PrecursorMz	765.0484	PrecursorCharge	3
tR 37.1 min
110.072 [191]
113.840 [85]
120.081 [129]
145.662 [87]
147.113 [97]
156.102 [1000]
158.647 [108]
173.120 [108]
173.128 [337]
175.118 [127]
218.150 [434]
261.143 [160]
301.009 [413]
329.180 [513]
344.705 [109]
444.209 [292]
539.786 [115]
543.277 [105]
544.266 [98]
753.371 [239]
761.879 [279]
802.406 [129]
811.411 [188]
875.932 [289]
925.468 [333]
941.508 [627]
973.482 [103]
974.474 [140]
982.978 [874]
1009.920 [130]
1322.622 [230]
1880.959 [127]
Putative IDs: {"K[Lactyl]QDVEVTVDEHPRPQTTLE": "very likely, 90%"}
Elemental formula: C97H157N27O37; Theoretical neutral mass: 2292.1234 Da; Precursor mass error: +0.0 ppm; Protein match: 3-ketoacyl-CoA thiolase, mitochondrial (LOC113207220, A0A6J1SEL8); Precursor neutral mass: 2292.123 Da; Cleavage: one end was not made by the enzyme; Stretches of unproven order: K1-Q2, T7-V8, D9-E10, P12-T17, L18-E19
Annotated peaks: 110.072 imm. H | 173.128 a1 | 261.143 y2 | 329.180 b2 | 444.209 b3 | 539.786 y9²⁺ | 543.277 b4 | 753.371 b6-H2O | 761.879 y13²⁺ | 802.406 y14-H2O²⁺ | 811.411 y14²⁺ | 875.932 y15²⁺ | 925.468 y16²⁺ | 941.508 y8 | 974.474 y17-NH3²⁺ | 982.978 y17²⁺ | 1322.622 y11

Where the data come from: The sample material stems from Frankliniella sp. BIOUG14947-G11. The sample: material: whole insect; extract: anti-lactyllysine immunoaffinity enrichment. The digestion used trypsin. The instrument was Q Exactive HF, and the fragmentation method was HCD.